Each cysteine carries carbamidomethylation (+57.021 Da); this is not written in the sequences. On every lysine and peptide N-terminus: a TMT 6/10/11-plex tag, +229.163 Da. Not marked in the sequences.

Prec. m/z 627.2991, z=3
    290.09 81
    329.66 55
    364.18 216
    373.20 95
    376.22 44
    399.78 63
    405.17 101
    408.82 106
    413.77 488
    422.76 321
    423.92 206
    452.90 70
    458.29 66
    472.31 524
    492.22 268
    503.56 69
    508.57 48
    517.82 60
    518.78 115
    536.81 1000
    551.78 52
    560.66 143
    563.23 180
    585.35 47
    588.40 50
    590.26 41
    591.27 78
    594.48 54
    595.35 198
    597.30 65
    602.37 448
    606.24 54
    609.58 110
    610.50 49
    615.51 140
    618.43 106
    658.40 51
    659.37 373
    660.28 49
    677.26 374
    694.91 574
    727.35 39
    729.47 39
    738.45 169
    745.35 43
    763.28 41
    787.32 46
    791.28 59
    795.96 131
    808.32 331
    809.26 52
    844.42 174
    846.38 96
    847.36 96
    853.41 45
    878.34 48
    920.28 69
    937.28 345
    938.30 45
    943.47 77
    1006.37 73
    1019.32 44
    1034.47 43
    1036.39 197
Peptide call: HAGYSVVEMNASDDR
Chance of being right: 99%
Other possibilities: none in contention
Mods: only the fixed ones
Elemental formula: C75[13C]4H123N22[15N]O28S
Monoisotopic mass: 1878.8733 Da
Explained intensity: 66%
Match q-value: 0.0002
Precursor neutral mass: 1878.875 Da
Assignments: 290.09 y2, 329.66 b4(2+), 373.20 b5(2+), 405.17 y3, 422.76 b6(2+), 472.31 b7(2+), 492.22 y4, 518.78 y9(2+), 536.81 b8(2+), 563.23 y5, 602.37 b9(2+), 658.40 b4, 659.37 b10(2+), 677.26 y6, 694.91 b11(2+), 727.35 b5-H2O, 738.45 b12(2+), 745.35 b5, 791.28 y7-NH3, 795.96 b13(2+), 808.32 y7, 809.26 y7 13C, 844.42 b6, 853.41 b14(2+), 920.28 y8-NH3, 937.28 y8, 938.30 y8 13C, 943.47 b7, 1036.39 y9

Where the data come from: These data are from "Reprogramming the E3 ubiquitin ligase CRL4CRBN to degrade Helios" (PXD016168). In terms of species, the sample is from Homo sapiens. Sample details: run type: fraction series; strain: Jurkat; material: cells; health: T-cell acute lymphoblastic leukemia cell line; time: 4 hours; tmt channels: vehicle (DMSO) x3, ALV1 1 µM, ALV2 1 µM; fraction: 1. The digestion used trypsin. The spectra come from Orbitrap Fusion Lumos, and fragmentation was by CID. Fragments were measured at unit resolution, so match them within 0.5 m/z.